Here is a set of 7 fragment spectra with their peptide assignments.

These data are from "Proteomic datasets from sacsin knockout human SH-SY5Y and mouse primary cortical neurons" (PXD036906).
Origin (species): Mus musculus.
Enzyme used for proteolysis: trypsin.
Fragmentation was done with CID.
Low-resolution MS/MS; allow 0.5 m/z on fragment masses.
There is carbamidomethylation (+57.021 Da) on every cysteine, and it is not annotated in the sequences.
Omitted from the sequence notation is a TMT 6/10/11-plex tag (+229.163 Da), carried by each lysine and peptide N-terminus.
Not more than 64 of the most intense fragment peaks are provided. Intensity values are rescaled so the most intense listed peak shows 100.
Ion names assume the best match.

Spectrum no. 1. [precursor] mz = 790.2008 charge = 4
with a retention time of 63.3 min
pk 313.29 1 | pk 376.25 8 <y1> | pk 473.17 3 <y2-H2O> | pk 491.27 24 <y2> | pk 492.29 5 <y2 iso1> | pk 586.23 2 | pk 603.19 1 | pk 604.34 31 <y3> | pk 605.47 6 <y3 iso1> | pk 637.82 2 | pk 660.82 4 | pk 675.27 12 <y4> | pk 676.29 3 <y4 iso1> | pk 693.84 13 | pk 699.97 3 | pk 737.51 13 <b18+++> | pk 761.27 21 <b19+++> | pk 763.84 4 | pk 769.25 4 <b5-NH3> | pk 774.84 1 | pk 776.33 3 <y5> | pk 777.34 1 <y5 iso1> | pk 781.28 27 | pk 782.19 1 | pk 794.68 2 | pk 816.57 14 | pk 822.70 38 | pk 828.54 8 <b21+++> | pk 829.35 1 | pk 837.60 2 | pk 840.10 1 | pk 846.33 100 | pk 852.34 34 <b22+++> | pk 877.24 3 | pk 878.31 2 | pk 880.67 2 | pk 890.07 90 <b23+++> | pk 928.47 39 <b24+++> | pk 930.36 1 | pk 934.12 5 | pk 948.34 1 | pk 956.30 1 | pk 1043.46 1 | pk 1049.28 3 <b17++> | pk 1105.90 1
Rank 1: HFNTGPKPSSTAAGVSVIATTALDK
Reliability: 90%
Competing matches: none close
Mods: only the fixed ones

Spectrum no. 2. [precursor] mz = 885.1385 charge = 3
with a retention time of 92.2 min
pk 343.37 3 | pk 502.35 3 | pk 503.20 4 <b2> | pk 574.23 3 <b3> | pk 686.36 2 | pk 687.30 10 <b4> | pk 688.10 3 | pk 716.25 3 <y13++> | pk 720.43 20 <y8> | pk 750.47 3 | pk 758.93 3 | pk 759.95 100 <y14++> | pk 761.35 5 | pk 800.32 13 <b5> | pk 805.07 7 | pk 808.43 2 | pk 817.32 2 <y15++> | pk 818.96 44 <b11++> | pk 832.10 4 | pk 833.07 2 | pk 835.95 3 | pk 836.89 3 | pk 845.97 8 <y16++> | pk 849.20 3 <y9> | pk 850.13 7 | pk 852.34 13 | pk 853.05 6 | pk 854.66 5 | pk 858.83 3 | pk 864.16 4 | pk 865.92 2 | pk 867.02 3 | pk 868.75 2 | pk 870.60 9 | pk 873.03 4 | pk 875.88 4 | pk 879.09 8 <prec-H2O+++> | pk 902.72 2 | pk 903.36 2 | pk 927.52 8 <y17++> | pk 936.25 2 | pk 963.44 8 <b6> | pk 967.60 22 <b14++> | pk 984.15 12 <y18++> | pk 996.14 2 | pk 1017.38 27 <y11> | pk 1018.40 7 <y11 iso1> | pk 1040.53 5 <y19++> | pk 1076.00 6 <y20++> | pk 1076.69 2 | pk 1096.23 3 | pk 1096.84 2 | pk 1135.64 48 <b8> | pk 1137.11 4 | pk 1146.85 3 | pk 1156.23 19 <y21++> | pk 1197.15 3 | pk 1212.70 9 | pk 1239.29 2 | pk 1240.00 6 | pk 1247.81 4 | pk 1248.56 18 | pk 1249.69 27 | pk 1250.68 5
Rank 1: LCALLYGDSGKPAEGGGSVTSR
Reliability: 99%
Competing matches: none close
Mods: only the fixed ones

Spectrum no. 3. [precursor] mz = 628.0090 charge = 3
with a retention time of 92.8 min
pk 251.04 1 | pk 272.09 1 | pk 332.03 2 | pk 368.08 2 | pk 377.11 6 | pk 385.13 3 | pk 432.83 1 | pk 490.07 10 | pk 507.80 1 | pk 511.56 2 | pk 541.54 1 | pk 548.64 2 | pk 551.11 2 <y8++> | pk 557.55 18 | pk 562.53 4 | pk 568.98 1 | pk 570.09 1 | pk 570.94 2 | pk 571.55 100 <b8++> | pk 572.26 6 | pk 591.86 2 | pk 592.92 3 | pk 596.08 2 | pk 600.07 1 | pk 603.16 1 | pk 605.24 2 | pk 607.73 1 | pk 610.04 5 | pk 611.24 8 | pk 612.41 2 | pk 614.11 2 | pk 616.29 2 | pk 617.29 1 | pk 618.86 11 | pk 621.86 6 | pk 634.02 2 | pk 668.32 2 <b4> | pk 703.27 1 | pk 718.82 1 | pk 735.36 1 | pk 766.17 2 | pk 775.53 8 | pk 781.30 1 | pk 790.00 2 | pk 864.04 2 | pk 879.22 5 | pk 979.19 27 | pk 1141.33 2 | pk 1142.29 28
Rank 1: LLIVLSNCCYLER
Reliability: 90%
Competing matches: none close
Mods: only the fixed ones

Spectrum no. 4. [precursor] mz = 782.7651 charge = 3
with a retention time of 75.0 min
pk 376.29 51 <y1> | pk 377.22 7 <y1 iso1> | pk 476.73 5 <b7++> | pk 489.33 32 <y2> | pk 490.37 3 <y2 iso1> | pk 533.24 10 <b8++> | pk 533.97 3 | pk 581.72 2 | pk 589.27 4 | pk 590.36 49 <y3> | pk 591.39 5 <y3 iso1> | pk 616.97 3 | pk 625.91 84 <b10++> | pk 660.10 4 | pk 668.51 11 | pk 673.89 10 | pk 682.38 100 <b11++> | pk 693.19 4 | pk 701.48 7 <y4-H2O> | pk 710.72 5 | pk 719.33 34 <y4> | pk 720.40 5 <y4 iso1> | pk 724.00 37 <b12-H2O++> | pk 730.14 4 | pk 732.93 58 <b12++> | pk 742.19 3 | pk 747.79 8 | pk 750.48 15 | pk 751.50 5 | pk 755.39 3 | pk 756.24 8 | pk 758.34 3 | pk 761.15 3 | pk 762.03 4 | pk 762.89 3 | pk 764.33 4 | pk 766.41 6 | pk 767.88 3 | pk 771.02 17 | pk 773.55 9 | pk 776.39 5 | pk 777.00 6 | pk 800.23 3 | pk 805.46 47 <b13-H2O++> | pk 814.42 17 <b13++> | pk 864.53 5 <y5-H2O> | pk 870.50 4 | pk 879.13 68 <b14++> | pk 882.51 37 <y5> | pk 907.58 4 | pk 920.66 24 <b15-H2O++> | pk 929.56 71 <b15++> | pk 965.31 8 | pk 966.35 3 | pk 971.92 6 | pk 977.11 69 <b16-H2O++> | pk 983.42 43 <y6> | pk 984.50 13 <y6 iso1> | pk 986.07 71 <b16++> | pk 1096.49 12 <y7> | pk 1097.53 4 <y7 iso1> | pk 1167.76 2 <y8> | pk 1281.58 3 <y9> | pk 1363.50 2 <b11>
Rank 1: HSAGQQNLNAITYETLK
Reliability: 99%
Competing matches: none close
Mods: only the fixed ones

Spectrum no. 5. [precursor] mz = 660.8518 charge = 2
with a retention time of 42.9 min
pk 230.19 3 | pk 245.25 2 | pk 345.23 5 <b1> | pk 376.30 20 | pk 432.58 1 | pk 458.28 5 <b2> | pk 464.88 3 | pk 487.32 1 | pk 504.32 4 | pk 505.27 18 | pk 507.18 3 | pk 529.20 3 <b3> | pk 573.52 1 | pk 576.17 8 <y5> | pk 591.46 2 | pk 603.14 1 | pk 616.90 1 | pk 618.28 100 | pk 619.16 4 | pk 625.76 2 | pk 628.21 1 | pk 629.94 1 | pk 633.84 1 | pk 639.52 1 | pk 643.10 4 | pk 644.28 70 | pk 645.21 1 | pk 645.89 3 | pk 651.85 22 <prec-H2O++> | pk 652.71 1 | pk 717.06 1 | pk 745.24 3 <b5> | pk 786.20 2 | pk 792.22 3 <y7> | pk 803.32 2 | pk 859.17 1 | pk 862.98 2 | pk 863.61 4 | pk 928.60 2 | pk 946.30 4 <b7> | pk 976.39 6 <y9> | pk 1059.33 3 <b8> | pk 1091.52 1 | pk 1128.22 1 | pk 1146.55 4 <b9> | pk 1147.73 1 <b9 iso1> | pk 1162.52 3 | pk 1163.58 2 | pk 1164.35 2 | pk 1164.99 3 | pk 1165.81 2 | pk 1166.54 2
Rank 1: DIASENSISR
Reliability: 99%
Competing matches: none close
Mods: only the fixed ones

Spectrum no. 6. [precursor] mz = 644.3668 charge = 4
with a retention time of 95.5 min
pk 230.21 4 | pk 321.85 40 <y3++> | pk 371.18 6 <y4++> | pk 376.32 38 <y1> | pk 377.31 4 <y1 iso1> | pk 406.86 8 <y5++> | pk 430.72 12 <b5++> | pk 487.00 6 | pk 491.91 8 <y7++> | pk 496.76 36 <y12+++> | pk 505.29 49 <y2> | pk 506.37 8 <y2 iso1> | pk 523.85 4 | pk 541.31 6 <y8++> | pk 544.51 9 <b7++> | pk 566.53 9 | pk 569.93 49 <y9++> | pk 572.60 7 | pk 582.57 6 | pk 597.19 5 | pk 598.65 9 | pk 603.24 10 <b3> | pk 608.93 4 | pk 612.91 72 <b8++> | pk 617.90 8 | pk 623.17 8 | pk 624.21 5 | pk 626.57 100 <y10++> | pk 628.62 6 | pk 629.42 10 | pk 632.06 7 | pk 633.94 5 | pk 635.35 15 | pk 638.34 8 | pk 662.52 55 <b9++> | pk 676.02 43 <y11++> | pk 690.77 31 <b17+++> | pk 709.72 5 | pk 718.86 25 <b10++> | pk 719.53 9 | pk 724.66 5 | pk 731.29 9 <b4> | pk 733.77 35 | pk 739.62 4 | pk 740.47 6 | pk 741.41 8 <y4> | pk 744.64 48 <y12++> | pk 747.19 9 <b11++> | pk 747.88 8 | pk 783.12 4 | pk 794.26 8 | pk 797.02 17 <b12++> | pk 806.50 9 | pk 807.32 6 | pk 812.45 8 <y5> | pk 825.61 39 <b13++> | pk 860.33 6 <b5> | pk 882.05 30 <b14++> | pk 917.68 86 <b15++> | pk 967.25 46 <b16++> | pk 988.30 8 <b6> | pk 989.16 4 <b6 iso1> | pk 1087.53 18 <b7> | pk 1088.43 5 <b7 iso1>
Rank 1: ELMQEQVHVLGVGLAVHEK
Reliability: 99%
Competing matches: none close
Mods: only the fixed ones

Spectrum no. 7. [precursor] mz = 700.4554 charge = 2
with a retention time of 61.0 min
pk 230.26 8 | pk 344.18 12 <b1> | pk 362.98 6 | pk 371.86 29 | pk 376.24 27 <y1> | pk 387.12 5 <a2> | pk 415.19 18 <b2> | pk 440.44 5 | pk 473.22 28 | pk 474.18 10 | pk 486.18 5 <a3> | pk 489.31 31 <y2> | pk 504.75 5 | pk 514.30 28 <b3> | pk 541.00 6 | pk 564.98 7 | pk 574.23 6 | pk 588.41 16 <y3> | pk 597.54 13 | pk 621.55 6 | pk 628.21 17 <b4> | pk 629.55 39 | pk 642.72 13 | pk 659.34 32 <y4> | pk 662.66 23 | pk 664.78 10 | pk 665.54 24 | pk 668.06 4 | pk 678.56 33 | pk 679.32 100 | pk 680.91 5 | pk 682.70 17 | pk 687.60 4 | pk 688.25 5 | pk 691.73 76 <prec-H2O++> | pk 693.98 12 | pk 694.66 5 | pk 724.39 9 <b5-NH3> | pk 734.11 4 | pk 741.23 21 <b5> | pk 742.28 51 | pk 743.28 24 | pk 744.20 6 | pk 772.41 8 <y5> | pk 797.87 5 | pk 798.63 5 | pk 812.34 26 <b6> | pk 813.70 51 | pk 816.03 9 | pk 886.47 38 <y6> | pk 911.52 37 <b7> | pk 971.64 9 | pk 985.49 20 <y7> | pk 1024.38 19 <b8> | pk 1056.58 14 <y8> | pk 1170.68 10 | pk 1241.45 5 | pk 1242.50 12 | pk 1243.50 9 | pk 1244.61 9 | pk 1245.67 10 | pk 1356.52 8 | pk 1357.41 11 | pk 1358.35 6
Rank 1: NAVNLAVLK
Reliability: 99%
Competing matches: none close
Mods: only the fixed ones